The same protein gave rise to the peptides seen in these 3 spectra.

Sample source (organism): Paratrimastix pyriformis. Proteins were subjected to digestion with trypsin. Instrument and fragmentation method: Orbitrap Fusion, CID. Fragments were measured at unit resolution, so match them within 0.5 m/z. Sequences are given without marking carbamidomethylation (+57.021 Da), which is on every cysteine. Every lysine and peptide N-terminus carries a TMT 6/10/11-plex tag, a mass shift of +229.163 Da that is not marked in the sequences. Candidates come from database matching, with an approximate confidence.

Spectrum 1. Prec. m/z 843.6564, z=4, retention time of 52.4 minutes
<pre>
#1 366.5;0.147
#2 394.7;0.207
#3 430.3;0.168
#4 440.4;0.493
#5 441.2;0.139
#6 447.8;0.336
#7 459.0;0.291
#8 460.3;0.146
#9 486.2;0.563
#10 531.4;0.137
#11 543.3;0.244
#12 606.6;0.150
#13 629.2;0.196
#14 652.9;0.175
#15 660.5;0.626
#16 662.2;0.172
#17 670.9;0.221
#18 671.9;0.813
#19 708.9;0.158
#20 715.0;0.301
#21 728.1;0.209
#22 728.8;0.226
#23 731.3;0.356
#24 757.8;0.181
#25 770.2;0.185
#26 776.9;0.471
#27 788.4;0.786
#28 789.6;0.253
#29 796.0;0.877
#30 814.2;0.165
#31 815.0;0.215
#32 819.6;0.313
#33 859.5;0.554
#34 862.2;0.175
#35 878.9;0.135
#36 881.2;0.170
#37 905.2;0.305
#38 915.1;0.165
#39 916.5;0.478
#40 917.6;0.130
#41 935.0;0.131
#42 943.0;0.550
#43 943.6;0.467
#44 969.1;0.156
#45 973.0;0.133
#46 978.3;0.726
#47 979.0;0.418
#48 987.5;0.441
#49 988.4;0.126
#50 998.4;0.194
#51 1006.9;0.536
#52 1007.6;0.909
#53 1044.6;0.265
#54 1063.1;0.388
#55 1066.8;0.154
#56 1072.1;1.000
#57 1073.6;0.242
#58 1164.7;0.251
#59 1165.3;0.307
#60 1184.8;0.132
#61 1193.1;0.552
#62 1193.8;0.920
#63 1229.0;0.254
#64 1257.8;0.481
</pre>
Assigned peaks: y4 440.4, y8 2+ 606.6, y15 2+ 943.0, y15 3+ 629.2, y16 2+ +A 979.0, y16 3+ 652.9, y17 2+ +G 1006.9, y17 3+ 671.9, y18 3+ +E 715.0, y19 3+ +E 757.8, y20 2+ +G 1164.7, y20 3+ 776.9, y21 2+ +G 1193.1, y21 3+ 796.0, y22 2+ +A 1229.0, y22 3+ 819.6, y24 3+ +AG 862.2, y25 3+ +G 881.2, y26 3+ +A 905.2, b2 +TE 460.3, b3 +A 531.4, b4 +E 660.5, b5 +A 731.3, b6 +G 788.4, b7 +A 859.5, b8 +G 916.5, b9 +A 987.5, b10 +G 1044.6, b29 3+ 1066.8, a11 1073.6, b6 iso1 789.6, b8 iso1 917.6, b9 iso1 988.4
ID: TEAEAGAGAGGEEGAGAEGDDEKEREPPAR
Confidence: confident
Competing matches: none

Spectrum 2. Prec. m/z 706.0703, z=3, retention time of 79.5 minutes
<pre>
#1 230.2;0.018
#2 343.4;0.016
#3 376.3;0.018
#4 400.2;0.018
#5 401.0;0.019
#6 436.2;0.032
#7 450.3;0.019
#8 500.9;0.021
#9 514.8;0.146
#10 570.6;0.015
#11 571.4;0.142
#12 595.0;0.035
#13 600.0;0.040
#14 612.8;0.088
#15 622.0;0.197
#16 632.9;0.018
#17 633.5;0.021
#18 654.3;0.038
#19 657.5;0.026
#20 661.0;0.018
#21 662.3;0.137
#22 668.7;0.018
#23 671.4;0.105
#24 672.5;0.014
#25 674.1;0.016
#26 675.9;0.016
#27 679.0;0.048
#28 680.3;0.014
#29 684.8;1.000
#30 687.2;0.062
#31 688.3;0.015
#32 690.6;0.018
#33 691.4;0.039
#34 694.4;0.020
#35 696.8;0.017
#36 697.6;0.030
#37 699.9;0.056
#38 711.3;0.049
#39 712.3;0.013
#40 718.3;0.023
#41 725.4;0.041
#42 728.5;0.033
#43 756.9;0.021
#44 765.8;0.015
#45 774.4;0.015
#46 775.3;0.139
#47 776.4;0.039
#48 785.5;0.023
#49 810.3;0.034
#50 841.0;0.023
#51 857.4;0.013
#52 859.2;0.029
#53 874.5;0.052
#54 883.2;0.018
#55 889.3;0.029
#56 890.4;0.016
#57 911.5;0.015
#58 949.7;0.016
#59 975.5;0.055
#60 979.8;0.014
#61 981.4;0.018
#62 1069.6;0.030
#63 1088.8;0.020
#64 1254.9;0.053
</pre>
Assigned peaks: y8 718.3, y9 +G 775.3, y10 +V 874.5, y11 +T 975.5, y12 +L 1088.8, b5 2+ 514.8, b6 2+ +L 571.4, b7 2+ +T 622.0, b8 2+ +V 671.4, b9 2+ +G 699.9, b10 2+ +G 728.5, b12 2+ +GG 785.5, b13 2+ +M[Oxidation] 859.2, b7-H2O 2+ 612.8, b8-H2O 2+ 662.3, y9 iso1 776.4
ID: KVNVELTVGGGGM[Oxidation]GPAR
Confidence: confident
Competing matches: none

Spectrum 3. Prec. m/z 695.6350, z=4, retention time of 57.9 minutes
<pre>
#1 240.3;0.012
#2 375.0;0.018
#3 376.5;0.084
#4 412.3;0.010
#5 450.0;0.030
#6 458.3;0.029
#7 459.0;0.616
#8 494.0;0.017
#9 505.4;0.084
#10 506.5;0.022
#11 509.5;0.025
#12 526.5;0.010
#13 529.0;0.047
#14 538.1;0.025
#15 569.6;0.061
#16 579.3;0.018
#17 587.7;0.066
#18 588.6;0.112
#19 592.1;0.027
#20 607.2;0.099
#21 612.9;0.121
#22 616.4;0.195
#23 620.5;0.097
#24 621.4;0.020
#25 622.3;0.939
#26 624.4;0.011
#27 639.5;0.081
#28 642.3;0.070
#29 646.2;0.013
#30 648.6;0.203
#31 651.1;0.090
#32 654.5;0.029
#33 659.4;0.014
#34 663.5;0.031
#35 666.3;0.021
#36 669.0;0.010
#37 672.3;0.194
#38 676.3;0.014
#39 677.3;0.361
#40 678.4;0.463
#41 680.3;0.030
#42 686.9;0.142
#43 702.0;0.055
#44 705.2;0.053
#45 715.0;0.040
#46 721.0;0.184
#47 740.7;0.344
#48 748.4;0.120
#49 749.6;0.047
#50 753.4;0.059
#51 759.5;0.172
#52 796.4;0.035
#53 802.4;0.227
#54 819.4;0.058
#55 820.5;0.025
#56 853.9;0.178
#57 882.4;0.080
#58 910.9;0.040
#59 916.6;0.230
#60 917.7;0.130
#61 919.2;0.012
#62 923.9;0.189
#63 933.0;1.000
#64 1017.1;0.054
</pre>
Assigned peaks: y1 +K 376.5, y2 +E 505.4, y3 +D 620.5, y4 +G 677.3, y5 +A 748.4, y6 +A 819.4, y7 +P 916.6, y7 2+ 459.0, y8 2+ +T 509.5, y9 2+ +G 538.1, y11 2+ +PE 651.1, b7 2+ 592.1, b10 2+ +PEA 740.7, b12 2+ +PE 853.9, b13 2+ +G 882.4, b13 3+ 588.6, b14 2+ +T 933.0, b14 3+ 622.3, b16 3+ +PA 678.4, b18 3+ +AG 721.0, b19 3+ +D 759.5, y6-NH3 or b20 3+ 802.4, b14-H2O 2+ or b14-NH3 2+ 923.9, y2 iso1 506.5, y3 iso1 621.4, y5 iso1 749.6, y6 iso1 820.5, y7 iso1 917.7
ID: KRPAEAAPEAPEGTPAAGDEK
Confidence: confident
Competing matches: none

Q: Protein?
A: Rna binding protein (PAPYR_7728, A0ABQ8UCA4).

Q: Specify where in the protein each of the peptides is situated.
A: KRPAEAAPEAPEGTPAAGDEK (5-25), KVNVELTVGGGGMGPAR (120-136), TEAEAGAGAGGEEGAGAEGDDEKEREPPAR (215-244).

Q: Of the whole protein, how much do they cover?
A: 21% of the sequence (68 out of 328 residues).